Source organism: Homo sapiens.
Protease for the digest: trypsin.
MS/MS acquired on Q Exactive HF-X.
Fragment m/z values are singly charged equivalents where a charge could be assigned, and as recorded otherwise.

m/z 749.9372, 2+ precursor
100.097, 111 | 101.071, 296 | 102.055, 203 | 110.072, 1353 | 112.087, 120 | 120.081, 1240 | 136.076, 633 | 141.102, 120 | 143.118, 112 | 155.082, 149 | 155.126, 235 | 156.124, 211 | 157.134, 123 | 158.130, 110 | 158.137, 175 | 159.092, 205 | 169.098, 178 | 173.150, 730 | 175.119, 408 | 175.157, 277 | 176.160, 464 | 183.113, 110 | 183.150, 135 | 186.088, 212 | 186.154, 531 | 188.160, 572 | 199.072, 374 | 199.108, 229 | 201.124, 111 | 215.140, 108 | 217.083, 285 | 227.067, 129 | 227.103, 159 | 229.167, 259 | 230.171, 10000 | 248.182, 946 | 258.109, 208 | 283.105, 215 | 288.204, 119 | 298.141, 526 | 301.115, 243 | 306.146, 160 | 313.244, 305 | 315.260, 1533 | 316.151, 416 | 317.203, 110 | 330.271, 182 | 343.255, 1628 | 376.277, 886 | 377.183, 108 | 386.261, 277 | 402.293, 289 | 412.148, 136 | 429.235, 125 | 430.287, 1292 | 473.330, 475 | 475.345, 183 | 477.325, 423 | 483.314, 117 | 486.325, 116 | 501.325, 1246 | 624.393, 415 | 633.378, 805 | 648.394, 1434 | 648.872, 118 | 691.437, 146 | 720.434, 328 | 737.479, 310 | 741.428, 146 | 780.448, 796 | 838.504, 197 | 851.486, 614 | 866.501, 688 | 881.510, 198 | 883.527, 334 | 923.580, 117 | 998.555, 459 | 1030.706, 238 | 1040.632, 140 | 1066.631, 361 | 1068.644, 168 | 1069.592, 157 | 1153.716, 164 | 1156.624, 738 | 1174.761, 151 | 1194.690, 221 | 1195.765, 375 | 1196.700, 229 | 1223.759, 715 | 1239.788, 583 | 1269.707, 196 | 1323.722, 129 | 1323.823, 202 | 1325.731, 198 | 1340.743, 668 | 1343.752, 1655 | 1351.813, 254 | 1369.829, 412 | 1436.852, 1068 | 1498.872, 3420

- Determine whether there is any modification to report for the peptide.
  Yes. Reportable: a TMT 6/10/11-plex tag on the N-terminus and a TMT 6/10/11-plex tag on K7.

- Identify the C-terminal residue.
  Glutamate, E.

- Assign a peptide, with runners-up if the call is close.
  [TMT6plex]-LSAFAFK[TMT6plex]QE
Posterior probability: 99%

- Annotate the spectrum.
  101.071	immonium Q
102.055	immonium E
120.081	immonium F
230.171	cleaved tag
258.109	y2-H2O
306.146	int(SAF)
315.260	a1
343.255	b1
377.183	int(SAFA)
402.293	a2
430.287	b2
473.330	a3
483.314	b3-H2O
501.325	b3
633.378	y3
648.394	b4
741.428	precursor-NH3^2
780.448	y4
838.504	a6
851.486	y5
866.501	b6
998.555	y6
1069.592	y7
1156.624	y8
1195.765	a7
1223.759	b7
1323.823	a8
1351.813	b8
1498.872	precursor

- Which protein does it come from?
  WD repeat and HMG-box DNA-binding protein 1 (WDHD1, O75717), residues 1121 to 1129.